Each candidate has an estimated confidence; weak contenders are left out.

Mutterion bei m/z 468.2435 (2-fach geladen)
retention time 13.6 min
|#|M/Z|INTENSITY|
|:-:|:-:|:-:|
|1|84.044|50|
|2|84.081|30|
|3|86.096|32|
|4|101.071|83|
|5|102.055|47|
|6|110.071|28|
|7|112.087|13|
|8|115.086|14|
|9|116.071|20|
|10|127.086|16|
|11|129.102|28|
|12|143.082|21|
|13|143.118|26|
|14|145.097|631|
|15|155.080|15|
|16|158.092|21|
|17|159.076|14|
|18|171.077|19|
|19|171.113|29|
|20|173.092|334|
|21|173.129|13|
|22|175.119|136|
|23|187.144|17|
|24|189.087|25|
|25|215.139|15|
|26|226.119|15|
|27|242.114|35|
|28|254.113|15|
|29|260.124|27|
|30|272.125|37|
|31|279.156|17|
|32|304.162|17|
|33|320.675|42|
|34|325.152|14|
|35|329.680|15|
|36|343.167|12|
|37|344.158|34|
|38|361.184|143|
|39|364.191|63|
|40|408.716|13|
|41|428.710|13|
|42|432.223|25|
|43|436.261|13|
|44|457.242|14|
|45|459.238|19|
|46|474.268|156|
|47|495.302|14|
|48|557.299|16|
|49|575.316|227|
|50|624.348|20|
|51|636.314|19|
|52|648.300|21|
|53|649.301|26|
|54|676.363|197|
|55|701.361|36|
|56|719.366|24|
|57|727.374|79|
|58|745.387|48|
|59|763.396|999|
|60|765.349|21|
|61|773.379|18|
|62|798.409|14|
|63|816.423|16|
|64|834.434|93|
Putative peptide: TASTTLGER (prob. 99%)
Mods: none | Intensity explained: 82% | Bond coverage: 8 of 8 | From protein: Uncharacterized protein (TGME49_264430, S8G7X1) | Protein's organism: Toxoplasma gondii | Neutral mass: 934.472 Da | Order taken from the database: none
Fragment matches: {"imm(E-H2O)": 84.044, "imm(L/I)": 86.096, "imm(E)": 102.055, "imm(R-NH3)": 112.087, "int(LG-CO)": 143.118, "a2": 145.097, "b2-H2O": 155.080, "y1-NH3": 158.092, "int(AS)": 159.076, "int(ST-H2O)": 171.077, "int(LG)": 171.113, "b2": 173.092, "y1": 175.119, "int(TL-CO)": 187.144, "int(ST)": 189.087, "int(TL)": 215.139, "b3-H2O": 242.114, "b3": 260.124, "y5-H2O 2+": 279.156, "y2": 304.162, "y6-H2O 2+": 329.680, "y3-NH3": 344.158, "y3": 361.184, "y8-H2O 2+": 408.716, "y4-NH3": 457.242, "precursor-H2O 2+": 459.238, "y4": 474.268, "b6-H2O": 557.299, "y5": 575.316, "y6": 676.363, "y7-H2O": 745.387, "y7": 763.396, "y8-H2O": 816.423, "y8": 834.434}

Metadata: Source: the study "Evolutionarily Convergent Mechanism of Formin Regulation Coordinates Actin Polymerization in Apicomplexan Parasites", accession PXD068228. organism=Toxoplasma gondii ME49. Proteins were digested with trypsin. Run on Orbitrap Eclipse.